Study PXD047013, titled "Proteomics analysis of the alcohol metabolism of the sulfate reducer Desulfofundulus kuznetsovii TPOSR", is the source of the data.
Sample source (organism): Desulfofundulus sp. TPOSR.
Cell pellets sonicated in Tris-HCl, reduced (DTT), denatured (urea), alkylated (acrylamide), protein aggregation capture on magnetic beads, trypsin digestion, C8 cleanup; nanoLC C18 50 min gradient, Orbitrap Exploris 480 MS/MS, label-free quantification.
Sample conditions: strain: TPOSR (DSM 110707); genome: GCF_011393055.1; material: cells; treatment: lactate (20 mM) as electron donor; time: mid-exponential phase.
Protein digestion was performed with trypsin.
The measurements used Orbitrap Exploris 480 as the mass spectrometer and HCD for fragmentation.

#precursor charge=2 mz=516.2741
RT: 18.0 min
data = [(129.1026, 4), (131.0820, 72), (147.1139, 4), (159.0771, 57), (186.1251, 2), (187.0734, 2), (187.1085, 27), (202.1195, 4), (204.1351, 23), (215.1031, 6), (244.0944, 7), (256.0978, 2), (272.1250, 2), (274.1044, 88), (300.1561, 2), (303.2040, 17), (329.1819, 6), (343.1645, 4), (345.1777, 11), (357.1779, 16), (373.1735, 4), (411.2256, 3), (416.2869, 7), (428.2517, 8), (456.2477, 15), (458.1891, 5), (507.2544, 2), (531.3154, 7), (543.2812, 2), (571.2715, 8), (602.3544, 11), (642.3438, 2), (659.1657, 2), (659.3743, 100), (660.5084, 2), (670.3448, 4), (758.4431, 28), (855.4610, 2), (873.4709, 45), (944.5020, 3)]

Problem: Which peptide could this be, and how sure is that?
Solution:
  SADVGADLVGK | 0.99

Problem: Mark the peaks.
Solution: [(147.1139, "y1 +K"), (204.1351, "y2 +G"), (303.2040, "y3 +V"), (416.2869, "y4 +L"), (531.3154, "y5 +D"), (602.3544, "y6 +A"), (659.3743, "y7 +G"), (758.4431, "y8 +V"), (873.4709, "y9 +D"), (944.5020, "y10 +A"), (159.0771, "b2 +SA"), (274.1044, "b3 +D"), (373.1735, "b4 +V"), (129.1026, "y1-H2O"), (186.1251, "y2-H2O"), (187.1085, "y2-NH3"), (642.3438, "y7-NH3"), (855.4610, "y9-H2O"), (131.0820, "a2"), (345.1777, "a4"), (187.0734, "internal AD"), (215.1031, "internal DV"), (244.0944, "internal GAD"), (272.1250, "internal DVG"), (300.1561, "internal ADL"), (343.1645, "internal ADVG"), (357.1779, "internal GADL")]

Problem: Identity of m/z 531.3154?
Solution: You are looking at y5 at m/z 531.3154, which corresponds to the last 5 residues (DLVGK), charge 1+.

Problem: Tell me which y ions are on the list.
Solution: y1, y2, y3, y4, y5, y6, y7, y8, y9 and y10.

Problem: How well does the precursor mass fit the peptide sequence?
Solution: Theoretical m/z = 516.2720, thus error = +4.0 ppm.